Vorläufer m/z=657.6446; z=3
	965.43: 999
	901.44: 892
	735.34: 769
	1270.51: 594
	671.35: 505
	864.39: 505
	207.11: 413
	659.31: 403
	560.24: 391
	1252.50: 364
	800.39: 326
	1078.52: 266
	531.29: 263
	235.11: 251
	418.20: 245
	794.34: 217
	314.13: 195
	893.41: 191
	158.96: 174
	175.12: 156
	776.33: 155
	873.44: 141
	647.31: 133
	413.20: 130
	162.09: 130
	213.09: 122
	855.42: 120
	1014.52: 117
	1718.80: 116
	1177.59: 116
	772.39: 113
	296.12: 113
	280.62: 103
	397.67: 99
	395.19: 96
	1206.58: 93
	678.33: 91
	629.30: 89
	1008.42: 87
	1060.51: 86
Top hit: FSPDTVM[Oxidation]VLTEGM[Oxidation]LNER [99%]
Mods: oxidation on M7 and oxidation on M13
Elemental formula: C83H135N21O30S2
Theoretical neutral mass: 1969.9125 Da
Precursor error: -0.3 ppm
Matched intensity: 80%
Bond coverage: 11 of 16
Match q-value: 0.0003
Source protein: Putative adhesin (NCAV_1344, A0A2K5AS86)
Position in protein: 809-825
Precursor neutral mass: 1969.912 Da
Residues the ladder does not order: F1-S2, P3-V6, N15-E16
Marked peaks:
	965.43: 999 "y8"
	901.44: 892 "y8-CH4SO"
	735.34: 769 "y6"
	1270.51: 594 "unknown"
	671.35: 505 "y6-CH4SO"
	864.39: 505 "y7"
	207.11: 413 "a2"
	659.31: 403 "internal PDTVM[Oxidation]V"
	560.24: 391 "internal PDTVM[Oxidation]"
	1252.50: 364 "unknown"
	800.39: 326 "y7-CH4SO"
	1078.52: 266 "y9"
	531.29: 263 "y4"
	235.11: 251 "b2"
	418.20: 245 "y3"
	794.34: 217 "b7"
	314.13: 195 "internal PDT"
	893.41: 191 "b8"
	158.96: 174 "unknown"
	175.12: 156 "y1"
	776.33: 155 "b7-H2O"
	873.44: 141 "unknown"
	647.31: 133 "b6"
	413.20: 130 "internal PDTV"
	162.09: 130 "unknown"
	213.09: 122 "internal PD"
	855.42: 120 "unknown"
	1014.52: 117 "y9-CH4SO"
	1718.80: 116 "y15-H2O"
	1177.59: 116 "y10"
	772.39: 113 "unknown"
	296.12: 113 "internal PDT-H2O"
	280.62: 103 "unknown"
	397.67: 99 "unknown"
	395.19: 96 "unknown"
	1206.58: 93 "unknown"
	678.33: 91 "y5"
	629.30: 89 "b6-H2O"
	1008.42: 87 "unknown"
	1060.51: 86 "y9-H2O"

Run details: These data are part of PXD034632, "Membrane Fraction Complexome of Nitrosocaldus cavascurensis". Origin (species): Candidatus Nitrosocaldus cavascurensis. Recorded for this sample: material: cell membrane fraction; medium: freshwater medium with 1 mM ammonium chloride and 1 mM pyruvate; setting: bioreactor batch culture at 68 °C, pH 7.0; extract: n-dodecyl-beta-D-maltoside solubilized membrane proteins, blue-native PAGE gel bands. Proteins were subjected to digestion with trypsin. Instrument | Q Exactive HF. Fragment peaks have been charge-reduced to 1+ wherever their charge could be determined.